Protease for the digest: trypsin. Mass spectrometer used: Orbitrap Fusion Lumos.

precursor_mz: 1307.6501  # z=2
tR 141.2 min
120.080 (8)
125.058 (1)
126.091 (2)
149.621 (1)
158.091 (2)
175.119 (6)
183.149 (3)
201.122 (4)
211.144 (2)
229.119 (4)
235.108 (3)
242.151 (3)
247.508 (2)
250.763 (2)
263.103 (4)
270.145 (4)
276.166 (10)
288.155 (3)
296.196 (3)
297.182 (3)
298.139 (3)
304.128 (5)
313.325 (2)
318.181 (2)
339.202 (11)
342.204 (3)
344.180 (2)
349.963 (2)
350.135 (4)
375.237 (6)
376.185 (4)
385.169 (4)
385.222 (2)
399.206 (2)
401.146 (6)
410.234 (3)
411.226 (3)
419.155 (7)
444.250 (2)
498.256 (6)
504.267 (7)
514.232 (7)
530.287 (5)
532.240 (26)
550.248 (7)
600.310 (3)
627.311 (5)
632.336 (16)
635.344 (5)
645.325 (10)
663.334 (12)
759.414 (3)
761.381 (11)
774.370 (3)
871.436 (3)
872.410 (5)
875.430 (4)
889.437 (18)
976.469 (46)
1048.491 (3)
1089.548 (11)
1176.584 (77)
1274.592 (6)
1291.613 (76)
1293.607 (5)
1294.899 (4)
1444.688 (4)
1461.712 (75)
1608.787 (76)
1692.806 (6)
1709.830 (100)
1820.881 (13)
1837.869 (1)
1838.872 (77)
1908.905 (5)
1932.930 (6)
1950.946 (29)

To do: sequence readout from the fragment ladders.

Precursor m/z 1307.6501, charge 2+, neutral mass 2613.286 Da.

The y-ion series, read from the C-terminus, with a start of 19.018 (water plus a proton):
y1 175.119: +156.101 = R
y2 276.166: +101.047 = T
y3 375.237: +99.071 = V
y5 632.336: +257.099 = a gap that could be A + W, or C(+57.02) + P, or E + Q
y6 761.381: +129.045 = E
y7 889.437: +128.056 = Q
y8 976.469: +87.032 = S
y9 1089.548: +113.079 = L/I
y10 1176.584: +87.036 = S
y11 1291.613: +115.029 = D
y? 1461.712: +170.099 = a gap that could be A + V, or G + L/I
y? 1608.787: +147.075 = F
y? 1709.830: +101.043 = T
y? 1838.872: +129.042 = E
From the final y ion to the full peptide (MH+): 775.42 = a gap, not read here

b series, N-terminal end first, starting from the mass of a proton (1.007):
b2 229.119: +228.112 = a gap that could be D + L/I, or E + V, or M + P
b3 376.185: +147.066 = F
b5 550.248: +174.063 = possibly S + S
b6 663.334: +113.086 = L/I

Given the precursor mass, the b ion at 663.334 and the y ion at 1838.872 break bonds that are 113.09 apart: L/I

These steps get as far as <gap 228.112>F<gap 174.063>LLETF<gap 170.099>DSLSQE<gap 257.099>VTR, leaving the gaps open. Mass does not tell L from I, so L stands for either.

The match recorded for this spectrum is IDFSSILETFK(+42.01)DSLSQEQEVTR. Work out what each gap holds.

The gap of 228.112 is ID, calculated 228.111.
The gap of 174.063 is SS, calculated 174.064.
The gap of 170.099 is K(+42.01), calculated 170.106.
The gap of 257.099 is QE, calculated 257.101.
Peptide mass: 2613.281 Da (calculated).

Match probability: 90%
Interpreted peaks:
y1: 175.119
y2: 276.166
y3: 375.237
y5: 632.336
y6: 761.381
y7: 889.437
y8: 976.469
y9: 1089.548
y10: 1176.584
y11: 1291.613
y12: 1461.712
y13: 1608.787
y14: 1709.830
y15: 1838.872
b2: 229.119
b3: 376.185
b5: 550.248
b6: 663.334
y1-17: 158.091
y7-18: 871.436
y7-17: 872.410
y11-17: 1274.592
y12-17: 1444.688
y14-17: 1692.806
y15-18: 1820.881
b5-18: 532.240
b6-18: 645.325
a2: 201.122
a6: 635.344
FS internal: 235.108
DF internal: 263.103
SSI-18 internal: 270.145
SSI internal: 288.155
FK(+42.01) internal: 318.181
LET internal: 344.180
DFS internal: 350.135
imm F: 120.080
imm K(ac)-17: 126.091